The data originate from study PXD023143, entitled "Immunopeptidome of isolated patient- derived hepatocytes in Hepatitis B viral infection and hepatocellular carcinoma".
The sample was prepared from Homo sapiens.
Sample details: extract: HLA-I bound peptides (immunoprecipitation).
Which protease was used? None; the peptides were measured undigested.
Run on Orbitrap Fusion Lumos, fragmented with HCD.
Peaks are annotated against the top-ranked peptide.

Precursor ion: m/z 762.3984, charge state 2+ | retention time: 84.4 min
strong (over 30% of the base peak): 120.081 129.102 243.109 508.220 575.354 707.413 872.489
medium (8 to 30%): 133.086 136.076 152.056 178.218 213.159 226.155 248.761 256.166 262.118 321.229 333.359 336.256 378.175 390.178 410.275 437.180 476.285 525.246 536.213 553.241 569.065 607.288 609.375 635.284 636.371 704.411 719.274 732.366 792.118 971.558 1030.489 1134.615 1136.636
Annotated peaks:
575.354,y5
872.489,y8 +PAE
971.558,y9 +V
1134.615,y10 +Y
243.109,b3 +AGN
390.178,b4 +F
553.241,b5 +Y
536.213,b5-NH3
635.284,b6-NH3
525.246,a5
226.155,internal PK
262.118,internal NF
410.275,internal PKLA
636.371,internal PAEPKL
120.081,imm. F
136.076,imm. Y
Ranking:
1) AGNFYVPAEPKLAF [fairly confident]
Calculated monoisotopic mass: 1522.7820 Da | Precursor mass error: +0.2 ppm | Backbone bonds with an ion: 5 of 13 | From protein: Large ribosomal subunit protein uL30 (RPL7, P18124) | Organism: Homo sapiens | Precursor neutral mass: 1522.782 Da